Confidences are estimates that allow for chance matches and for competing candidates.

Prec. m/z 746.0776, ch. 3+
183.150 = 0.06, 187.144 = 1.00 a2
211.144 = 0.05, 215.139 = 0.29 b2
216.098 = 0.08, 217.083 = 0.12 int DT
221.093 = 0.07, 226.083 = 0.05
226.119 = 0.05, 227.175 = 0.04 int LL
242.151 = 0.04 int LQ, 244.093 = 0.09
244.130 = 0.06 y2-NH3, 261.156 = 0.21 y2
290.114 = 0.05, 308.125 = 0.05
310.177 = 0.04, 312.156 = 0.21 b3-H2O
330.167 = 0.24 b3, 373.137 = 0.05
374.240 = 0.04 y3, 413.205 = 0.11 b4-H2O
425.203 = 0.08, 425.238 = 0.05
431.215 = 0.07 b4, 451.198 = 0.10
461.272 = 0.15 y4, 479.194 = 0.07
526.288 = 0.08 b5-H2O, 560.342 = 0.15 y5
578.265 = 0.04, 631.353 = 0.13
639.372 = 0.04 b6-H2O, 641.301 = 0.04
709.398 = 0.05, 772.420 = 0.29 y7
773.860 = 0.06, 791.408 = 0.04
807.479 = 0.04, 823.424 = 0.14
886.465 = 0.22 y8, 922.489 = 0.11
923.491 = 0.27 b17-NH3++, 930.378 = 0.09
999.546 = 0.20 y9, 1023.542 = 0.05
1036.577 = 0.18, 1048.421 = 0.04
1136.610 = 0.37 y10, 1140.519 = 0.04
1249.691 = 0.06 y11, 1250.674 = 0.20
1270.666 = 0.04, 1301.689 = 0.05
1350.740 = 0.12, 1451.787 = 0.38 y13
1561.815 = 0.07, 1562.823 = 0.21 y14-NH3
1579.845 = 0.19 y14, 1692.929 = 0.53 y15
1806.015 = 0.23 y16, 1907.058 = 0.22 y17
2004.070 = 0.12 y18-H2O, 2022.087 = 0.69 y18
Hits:
- TLDTLLQTTLHLNPDVSINK (prob. 99%)
Mods: none; Elemental formula: C98H166N26O33; Monoisotopic mass: 2235.2111 Da; Intensity explained: 73%; Bond coverage: 15 of 19; Protein: Vacuolar protein sorting-associated protein 35 (VPS35, P34110); Position in protein: 259-278; Organism: Saccharomyces cerevisiae; Neutral mass: 2235.211 Da

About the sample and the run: The sample comes from Saccharomyces cerevisiae. The sample: material: affinity pull-down eluate. Enzymatic digestion was performed using trypsin. The mass spectrometer used for acquisition was Orbitrap Fusion Lumos. Where isotope peaks gave a fragment's charge, it was converted to its singly charged m/z.